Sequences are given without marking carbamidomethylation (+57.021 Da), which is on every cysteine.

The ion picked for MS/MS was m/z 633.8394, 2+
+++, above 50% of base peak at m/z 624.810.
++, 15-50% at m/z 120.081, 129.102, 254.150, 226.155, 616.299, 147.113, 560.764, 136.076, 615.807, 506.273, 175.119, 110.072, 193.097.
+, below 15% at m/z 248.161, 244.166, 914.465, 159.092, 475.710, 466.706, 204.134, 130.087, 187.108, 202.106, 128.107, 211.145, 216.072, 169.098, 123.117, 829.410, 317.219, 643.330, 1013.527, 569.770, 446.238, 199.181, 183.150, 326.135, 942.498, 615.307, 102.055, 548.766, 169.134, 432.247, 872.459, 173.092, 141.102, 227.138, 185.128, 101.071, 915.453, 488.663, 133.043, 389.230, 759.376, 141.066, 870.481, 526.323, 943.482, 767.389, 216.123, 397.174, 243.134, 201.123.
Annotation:
147.113,y1
767.389,y7
914.465,y8
1013.527,y9
141.066,b1
254.150,b2
759.376,b7
129.102,y1-18
130.087,y1-17
226.155,a2
120.081,Imm-F
136.076,Imm-Y
Peptide call: (+26)-NLVFSDGYVVK 85%
Calculated mass: 1265.6656 Da
Error: -1.1 ppm
Organism: Mus musculus
Measured neutral mass: 1265.664 Da

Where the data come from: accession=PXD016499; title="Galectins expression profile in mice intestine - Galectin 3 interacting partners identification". The sample under study is from Mus musculus. Conditions of this sample: strain: C57BL/6; material: jejunum enterocytes. Digestion protease: trypsin. The spectra were recorded with HCD fragmentation.